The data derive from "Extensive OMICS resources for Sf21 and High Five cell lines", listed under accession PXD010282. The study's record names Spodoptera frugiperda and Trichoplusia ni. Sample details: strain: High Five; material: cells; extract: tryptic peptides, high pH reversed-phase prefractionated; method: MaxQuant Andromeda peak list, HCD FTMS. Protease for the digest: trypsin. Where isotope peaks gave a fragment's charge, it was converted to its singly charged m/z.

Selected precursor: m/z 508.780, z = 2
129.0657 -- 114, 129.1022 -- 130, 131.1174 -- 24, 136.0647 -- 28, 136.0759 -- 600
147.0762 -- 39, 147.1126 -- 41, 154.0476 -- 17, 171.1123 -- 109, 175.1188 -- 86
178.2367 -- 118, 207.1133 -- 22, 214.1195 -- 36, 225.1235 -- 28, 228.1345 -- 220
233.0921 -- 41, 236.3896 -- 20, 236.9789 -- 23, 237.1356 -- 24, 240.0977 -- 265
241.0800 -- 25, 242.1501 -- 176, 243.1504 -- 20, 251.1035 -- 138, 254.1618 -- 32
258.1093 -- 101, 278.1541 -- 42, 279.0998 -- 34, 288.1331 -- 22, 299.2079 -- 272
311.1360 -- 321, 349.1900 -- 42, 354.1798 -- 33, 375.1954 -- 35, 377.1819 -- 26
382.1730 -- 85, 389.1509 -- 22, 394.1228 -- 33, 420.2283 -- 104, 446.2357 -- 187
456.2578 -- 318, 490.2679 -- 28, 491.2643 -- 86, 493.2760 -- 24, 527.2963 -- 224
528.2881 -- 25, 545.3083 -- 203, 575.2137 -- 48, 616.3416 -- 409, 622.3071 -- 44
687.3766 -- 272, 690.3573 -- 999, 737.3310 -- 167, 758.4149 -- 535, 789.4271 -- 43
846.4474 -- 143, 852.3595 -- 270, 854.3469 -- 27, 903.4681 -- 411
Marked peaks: 136.0759: imm Y, 171.1123: b2, 214.1195: internal-GGV, 228.1345: b3, 377.1819: internal-GGVY, 456.2578: y4, 490.2679: b5, 527.2963: y5, 690.3573: y6, 789.4271: y7, 846.4474: y8, 903.4681: y9
Sequence: LGGVYAPRPS (high, 99%)
Modifications: none | Molecular formula: C46H73N13O13 | Share of listed intensity explained: 39% | Bonds covered: 6 of 9 | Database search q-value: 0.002 | Residues whose order the peaks leave open: P7-S10